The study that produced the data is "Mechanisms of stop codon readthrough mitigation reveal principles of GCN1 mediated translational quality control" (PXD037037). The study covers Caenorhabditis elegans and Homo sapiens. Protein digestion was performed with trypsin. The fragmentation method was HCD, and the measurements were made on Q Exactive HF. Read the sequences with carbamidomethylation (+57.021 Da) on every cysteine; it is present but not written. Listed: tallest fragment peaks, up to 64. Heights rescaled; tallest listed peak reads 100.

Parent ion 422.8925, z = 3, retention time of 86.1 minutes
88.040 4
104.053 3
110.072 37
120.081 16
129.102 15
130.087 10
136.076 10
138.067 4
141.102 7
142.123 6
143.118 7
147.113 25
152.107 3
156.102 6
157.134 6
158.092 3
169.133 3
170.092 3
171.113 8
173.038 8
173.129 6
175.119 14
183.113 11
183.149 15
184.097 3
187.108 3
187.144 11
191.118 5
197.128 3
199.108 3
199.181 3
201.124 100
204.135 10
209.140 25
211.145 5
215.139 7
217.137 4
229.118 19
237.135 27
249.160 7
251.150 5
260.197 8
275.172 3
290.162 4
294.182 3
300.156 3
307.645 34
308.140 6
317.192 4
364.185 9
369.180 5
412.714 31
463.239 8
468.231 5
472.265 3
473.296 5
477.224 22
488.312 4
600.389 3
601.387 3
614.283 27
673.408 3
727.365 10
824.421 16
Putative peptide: DLLTPLHCAAR
Posterior probability: 0.99
Not ruled out: none in contention
Chemical formula: C54H91N17O16S
Cleavages seen: 8 of 10
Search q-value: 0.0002
Protein: AO13 ankyrin (unc-44, Q17343)
Neutral mass: 1265.656 Da
Order not fixed by the main ion series: D1-L2
Matched peaks:
mz,ion
201.12,a(2)
110.07,Imm-H
307.65,y(5) 2+
412.71,y(7) 2+
614.28,y(5)
477.22,y(4)
229.12,b(2)
824.42,y(7)
183.15,int. PL-CO
175.12,y(1)
187.14,int. LT-CO
727.37,y(6)
364.19,y(6) 2+
463.24,y(8) 2+
171.11,int. TP-CO
215.14,int. LT
211.15,int. PL
251.15,int. LH
317.19,y(3)
88.04,a(1)
199.11,int. TP
197.13,int. LT-H2O
158.09,y(1)-NH3